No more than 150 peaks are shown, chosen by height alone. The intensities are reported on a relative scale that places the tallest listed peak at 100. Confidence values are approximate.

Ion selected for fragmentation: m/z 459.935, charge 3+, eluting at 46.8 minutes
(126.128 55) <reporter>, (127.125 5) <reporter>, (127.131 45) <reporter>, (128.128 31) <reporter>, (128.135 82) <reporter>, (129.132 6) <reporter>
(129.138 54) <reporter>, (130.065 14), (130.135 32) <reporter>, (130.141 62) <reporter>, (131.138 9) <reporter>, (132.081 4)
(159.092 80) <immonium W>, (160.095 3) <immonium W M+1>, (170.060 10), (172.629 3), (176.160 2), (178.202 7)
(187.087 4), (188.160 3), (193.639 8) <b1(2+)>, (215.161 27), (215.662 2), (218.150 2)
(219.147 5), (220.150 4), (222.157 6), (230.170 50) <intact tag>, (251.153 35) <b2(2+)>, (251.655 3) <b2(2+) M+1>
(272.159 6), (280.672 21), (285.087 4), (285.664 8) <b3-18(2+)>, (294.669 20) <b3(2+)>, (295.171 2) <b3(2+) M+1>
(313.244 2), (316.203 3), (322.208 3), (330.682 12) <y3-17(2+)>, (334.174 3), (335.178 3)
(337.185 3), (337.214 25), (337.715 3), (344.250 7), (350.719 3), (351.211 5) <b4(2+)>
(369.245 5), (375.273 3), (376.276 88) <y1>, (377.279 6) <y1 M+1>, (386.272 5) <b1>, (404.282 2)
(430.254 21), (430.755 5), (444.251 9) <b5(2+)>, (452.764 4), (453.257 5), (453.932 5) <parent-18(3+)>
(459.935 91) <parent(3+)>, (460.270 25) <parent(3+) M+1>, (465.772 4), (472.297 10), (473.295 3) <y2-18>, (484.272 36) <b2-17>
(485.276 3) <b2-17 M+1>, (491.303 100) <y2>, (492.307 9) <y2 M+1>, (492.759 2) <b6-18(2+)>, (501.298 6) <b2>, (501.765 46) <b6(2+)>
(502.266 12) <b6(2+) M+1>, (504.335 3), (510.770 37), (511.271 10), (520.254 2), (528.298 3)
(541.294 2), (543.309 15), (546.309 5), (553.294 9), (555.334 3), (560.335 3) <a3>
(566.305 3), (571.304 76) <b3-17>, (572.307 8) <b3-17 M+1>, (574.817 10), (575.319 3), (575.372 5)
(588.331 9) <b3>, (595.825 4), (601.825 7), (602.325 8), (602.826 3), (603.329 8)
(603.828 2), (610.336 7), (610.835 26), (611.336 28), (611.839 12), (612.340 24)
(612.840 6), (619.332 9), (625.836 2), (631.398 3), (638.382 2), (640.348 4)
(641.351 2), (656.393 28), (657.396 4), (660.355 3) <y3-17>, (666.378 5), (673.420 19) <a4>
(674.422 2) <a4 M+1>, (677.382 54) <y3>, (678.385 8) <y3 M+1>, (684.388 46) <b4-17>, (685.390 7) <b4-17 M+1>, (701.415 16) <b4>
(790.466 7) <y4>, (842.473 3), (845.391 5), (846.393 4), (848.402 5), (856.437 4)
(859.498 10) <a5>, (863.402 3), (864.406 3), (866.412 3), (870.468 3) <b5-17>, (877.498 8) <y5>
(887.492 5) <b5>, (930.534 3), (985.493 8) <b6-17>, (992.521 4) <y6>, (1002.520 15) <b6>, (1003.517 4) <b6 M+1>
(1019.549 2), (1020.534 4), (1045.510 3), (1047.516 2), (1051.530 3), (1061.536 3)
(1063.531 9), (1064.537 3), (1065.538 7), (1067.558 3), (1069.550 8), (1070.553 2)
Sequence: [+229.1629]-RDSLWDK[+229.1629]
Assignment confidence: 99%
Chemical formula: C56[13C]8H102N14[15N]2O17
Calculated mass: 1376.7818 Da
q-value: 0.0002

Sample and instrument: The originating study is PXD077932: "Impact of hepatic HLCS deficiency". Taxon: Mus musculus. The sample: run type: fraction series; material: liver; genotype: Hlcs floxed; time: 24 h fasted; tmt mix: eGFP-injected control and iCre-injected Hlcs liver knockout; fraction: 5. Cleavage enzyme: trypsin. Data were collected with HCD fragmentation on Orbitrap Fusion Lumos.